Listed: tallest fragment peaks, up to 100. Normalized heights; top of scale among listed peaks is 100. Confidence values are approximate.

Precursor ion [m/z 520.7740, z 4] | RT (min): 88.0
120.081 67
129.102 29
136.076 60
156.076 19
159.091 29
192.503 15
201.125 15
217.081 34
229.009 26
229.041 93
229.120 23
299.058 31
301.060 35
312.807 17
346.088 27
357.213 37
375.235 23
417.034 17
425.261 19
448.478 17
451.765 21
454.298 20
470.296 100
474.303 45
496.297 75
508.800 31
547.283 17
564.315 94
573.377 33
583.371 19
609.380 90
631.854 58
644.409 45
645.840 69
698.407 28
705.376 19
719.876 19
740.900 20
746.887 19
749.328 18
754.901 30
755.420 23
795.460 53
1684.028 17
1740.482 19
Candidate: KEVLLDEDDDLWIALRH - 99%
PTMs: none; Matched intensity: 30%; Backbone bonds with an ion: 8 of 16; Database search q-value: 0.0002; Source protein: Syntaxin-binding protein 1 (STXBP1, P61764); Residues: 277-293; Species: Homo sapiens; Observed mass: 2079.067 Da
Peak identities: 156.076 [y1]; 425.261 [y3]; 496.297 [y4]; 609.380 [y5]; 795.460 [y6]; 357.213 [b3]; 470.296 [b4]; 698.407 [b6]; 346.088 [internal DDD]; 159.091 [imm(W)]

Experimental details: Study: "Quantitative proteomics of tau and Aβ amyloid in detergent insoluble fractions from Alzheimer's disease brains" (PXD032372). The sample is from Homo sapiens. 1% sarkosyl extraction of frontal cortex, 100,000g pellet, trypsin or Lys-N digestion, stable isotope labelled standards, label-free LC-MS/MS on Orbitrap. Sample details: material: frontal cortex; clinical group: Alzheimer's disease. Proteins were cut into peptides with Lys-N. Instrument: Orbitrap Eclipse (fragmentation by HCD).